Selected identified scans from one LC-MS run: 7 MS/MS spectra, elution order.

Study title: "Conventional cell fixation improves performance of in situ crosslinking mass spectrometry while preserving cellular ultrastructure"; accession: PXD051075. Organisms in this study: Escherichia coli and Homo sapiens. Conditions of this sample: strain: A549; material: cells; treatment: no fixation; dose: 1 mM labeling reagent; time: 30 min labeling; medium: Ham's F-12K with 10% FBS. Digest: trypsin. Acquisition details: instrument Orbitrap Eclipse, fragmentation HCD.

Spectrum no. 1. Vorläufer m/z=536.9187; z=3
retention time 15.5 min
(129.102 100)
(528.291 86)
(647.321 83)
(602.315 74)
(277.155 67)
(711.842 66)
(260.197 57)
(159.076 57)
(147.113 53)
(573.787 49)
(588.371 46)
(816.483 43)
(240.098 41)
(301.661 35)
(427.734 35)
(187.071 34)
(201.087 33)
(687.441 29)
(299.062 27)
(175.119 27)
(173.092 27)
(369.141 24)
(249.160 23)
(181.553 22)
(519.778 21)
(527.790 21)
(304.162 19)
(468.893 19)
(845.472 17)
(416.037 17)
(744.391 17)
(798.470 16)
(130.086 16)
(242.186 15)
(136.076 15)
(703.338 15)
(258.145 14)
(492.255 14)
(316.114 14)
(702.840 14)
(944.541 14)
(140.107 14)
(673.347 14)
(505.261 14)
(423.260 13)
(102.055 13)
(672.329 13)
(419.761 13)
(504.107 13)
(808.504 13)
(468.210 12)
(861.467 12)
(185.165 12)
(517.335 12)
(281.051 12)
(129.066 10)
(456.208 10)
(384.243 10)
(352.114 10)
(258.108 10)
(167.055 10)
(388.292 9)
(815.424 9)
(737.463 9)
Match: DAEFYEHRKEER [near certain, 99%]
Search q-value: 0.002
Marked peaks: 175.119 y1, 304.162 y2, 427.734 y6 2+, 492.255 y7 2+, 573.787 y8 2+, 647.321 y9 2+, 711.842 y10 2+, 187.071 b2, 316.114 b3, 702.840 y10-H2O 2+, 159.076 a2, 102.055 imm(E), 136.076 imm(Y), 703.338 y10-H2O 2+ M+1

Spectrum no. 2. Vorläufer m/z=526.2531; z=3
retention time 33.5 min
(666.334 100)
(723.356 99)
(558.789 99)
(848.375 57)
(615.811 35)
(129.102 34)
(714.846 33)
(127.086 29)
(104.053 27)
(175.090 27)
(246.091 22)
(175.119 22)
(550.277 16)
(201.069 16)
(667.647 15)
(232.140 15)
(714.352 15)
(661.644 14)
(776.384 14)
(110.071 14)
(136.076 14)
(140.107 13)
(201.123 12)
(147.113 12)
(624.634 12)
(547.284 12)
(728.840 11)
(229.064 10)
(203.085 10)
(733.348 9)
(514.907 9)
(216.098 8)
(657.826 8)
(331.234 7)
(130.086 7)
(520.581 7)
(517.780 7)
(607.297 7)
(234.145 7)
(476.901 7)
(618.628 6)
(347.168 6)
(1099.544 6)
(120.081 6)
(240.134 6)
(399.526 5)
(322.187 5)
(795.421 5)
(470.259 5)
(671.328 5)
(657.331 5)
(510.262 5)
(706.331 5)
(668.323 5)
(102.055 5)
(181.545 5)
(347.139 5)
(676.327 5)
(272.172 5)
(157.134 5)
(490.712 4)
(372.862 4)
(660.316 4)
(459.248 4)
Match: MNTNPSRGPYHFR [near certain, 99%]
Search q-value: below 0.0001
Marked peaks: 175.119 y1, 322.187 y2, 459.248 y3, 776.384 y6, 510.262 y8 2+, 558.789 y9 2+, 615.811 y10 2+, 666.334 y11 2+, 723.356 y12 2+, 246.091 b2, 347.139 b3, 1099.544 y9-NH3, 550.277 y9-NH3 2+, 607.297 y10-NH3 2+, 657.331 y11-H2O 2+, 657.826 y11-NH3 2+, 714.352 y12-H2O 2+, 714.846 y12-NH3 2+, 229.064 b2-NH3, 520.581 p-NH3 3+, 216.098 internal-NT, 104.053 imm(M), 110.071 imm(H), 120.081 imm(F), 136.076 imm(Y)

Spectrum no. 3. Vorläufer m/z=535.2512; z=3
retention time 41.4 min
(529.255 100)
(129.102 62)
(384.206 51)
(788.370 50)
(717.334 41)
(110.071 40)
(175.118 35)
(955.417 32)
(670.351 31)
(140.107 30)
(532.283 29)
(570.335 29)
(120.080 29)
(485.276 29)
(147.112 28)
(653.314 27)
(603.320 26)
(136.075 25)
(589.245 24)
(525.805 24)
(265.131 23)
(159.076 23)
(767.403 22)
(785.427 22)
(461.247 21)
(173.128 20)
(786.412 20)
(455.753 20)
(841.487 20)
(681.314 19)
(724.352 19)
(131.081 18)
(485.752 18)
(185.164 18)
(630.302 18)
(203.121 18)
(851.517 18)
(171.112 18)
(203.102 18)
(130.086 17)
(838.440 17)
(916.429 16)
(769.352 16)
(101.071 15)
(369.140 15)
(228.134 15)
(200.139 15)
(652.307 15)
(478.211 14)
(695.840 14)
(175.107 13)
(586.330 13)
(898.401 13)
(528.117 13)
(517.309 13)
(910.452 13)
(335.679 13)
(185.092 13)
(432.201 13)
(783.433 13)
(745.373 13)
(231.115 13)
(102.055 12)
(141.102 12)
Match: TTEEQVQASTPC(cam)PR [near certain, 99%]
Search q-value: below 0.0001
Marked peaks: 175.118 y1, 432.201 y3, 529.255 y4, 265.131 y4 2+, 630.302 y5, 717.334 y6, 788.370 y7, 916.429 y8, 203.102 b2, 589.245 b5, 185.092 b2-H2O, 175.107 a2, 101.071 imm(Q), 102.055 imm(E)
Likely also present: IVERDGLSEAAAQSR [z=3] - 461.247 y4, 532.283 y5, 603.320 y6, 670.351 b6, 783.433 b7

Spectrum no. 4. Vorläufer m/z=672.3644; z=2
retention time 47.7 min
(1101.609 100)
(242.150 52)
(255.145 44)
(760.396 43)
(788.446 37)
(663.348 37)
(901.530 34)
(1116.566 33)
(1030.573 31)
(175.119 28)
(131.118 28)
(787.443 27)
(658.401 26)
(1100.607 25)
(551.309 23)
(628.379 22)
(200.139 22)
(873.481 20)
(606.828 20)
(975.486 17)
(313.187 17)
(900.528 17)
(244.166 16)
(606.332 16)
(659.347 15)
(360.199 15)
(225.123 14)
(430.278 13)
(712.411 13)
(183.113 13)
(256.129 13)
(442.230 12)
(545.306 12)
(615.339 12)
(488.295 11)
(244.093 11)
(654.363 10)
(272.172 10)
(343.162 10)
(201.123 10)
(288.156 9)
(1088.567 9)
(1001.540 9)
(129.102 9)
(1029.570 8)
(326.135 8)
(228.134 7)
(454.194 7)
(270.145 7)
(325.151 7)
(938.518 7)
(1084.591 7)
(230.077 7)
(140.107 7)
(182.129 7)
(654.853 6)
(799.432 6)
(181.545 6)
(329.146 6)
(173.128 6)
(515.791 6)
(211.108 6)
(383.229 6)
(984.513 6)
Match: GMSISRPNAVVGR [very likely, 90%]
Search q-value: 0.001
Marked peaks: 175.119 y1, 430.278 y4, 712.411 y7, 938.518 y9-NH3, 663.348 p-H2O 2+

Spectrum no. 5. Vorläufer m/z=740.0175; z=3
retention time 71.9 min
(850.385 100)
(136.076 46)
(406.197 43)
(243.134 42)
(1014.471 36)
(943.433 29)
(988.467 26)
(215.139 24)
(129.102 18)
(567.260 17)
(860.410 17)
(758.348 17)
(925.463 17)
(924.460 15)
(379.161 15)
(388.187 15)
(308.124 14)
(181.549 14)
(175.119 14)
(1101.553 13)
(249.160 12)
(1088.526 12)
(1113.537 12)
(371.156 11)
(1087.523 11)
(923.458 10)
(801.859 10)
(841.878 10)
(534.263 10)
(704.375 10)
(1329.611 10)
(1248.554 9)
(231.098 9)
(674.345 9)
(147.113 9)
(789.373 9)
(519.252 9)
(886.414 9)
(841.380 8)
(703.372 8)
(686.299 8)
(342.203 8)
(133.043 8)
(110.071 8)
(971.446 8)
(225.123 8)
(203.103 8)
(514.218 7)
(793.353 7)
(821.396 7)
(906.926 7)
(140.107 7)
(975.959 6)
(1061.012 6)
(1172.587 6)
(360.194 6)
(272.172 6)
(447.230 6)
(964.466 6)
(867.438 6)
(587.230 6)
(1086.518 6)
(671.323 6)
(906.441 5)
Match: ELYIPSGESEVAGGASHSSGQR [near certain, 99%]
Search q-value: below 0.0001
Marked peaks: 175.119 y1, 447.230 y4, 534.263 y5, 671.323 y6, 758.348 y7, 886.414 y9, 943.433 y10, 1014.471 y11, 1113.537 y12, 1329.611 y14, 801.859 y17 2+, 850.385 y18 2+, 906.926 y19 2+, 988.467 y20 2+, 243.134 b2, 406.197 b3, 703.372 b6, 841.380 y18-H2O 2+, 841.878 y18-NH3 2+, 225.123 b2-H2O, 388.187 b3-H2O, 215.139 a2, 371.156 internal-PSGE, 587.230 internal-PSGESE, 110.071 imm(H), 136.076 imm(Y)

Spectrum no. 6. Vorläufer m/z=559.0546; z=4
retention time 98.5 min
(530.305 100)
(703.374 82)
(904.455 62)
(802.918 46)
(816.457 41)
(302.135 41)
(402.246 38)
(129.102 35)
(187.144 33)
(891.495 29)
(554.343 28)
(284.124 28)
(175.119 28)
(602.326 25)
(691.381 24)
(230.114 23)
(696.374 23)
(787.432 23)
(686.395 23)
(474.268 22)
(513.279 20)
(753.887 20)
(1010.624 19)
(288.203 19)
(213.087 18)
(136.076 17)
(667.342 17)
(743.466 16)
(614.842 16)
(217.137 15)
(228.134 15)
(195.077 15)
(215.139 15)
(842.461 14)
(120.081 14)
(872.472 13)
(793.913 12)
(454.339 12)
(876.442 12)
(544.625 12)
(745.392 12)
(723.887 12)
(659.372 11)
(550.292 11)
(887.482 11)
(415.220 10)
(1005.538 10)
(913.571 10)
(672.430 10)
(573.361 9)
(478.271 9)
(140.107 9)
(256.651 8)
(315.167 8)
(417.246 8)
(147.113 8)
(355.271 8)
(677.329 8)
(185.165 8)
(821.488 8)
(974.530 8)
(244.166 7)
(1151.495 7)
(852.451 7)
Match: KLLVGSEDYGRDLTGVQNLR [near certain, 99%]
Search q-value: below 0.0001
Marked peaks: 175.119 y1, 288.203 y2, 402.246 y3, 530.305 y4, 686.395 y6, 614.842 y11 2+, 696.374 y12 2+, 753.887 y13 2+, 355.271 b3, 454.339 b4, 842.461 b8, 667.342 b12 2+, 723.887 b13 2+, 802.918 b15 2+, 852.451 b16 2+, 513.279 y4-NH3, 793.913 b15-H2O 2+, 136.076 imm(Y)
Likely also present: LNSLMSLVNK [z=2] - 147.113 y1, 228.134 b2, 315.167 b3, 691.381 y6, 891.495 y8, 1005.538 y9

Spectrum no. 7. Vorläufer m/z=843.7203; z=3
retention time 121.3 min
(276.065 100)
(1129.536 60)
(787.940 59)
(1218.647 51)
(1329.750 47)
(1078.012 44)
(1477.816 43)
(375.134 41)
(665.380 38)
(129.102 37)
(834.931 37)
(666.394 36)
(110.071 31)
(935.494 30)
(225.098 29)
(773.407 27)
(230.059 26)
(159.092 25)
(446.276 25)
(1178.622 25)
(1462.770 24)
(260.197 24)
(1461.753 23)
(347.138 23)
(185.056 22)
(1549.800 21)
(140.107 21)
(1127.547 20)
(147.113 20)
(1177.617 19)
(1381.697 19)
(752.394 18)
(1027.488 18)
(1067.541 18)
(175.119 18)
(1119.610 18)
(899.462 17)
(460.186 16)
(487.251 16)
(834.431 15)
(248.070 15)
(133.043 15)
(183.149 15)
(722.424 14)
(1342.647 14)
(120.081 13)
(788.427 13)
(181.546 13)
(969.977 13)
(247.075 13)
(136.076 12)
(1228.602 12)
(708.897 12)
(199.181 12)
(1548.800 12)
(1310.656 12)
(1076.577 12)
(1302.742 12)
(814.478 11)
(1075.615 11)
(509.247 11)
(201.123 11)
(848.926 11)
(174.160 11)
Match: C(cam)DVTDNQSEVADKTEDYLWLK [near certain, 99%]
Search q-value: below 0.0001
Marked peaks: 147.113 y1, 260.197 y2, 446.276 y3, 722.424 y5, 1067.541 y8, 1310.656 y10, 1381.697 y11, 848.926 y14 2+, 969.977 y16 2+, 1027.488 y17 2+, 1078.012 y18 2+, 1127.547 y19 2+, 276.065 b2, 375.134 b3, 129.102 y1-H2O, 1177.617 y9-H2O, 1462.770 y12-H2O, 133.043 a1, 248.070 a2, 347.138 a3, 136.076 imm(Y), 159.092 imm(W), 1178.622 y9-H2O M+1
Likely also present: MDVNVGDIDIEGPEGK [z=2] - 247.075 b2, 460.186 b4, 487.251 y5, 1129.536 y11, 1228.602 y12, 1342.647 y13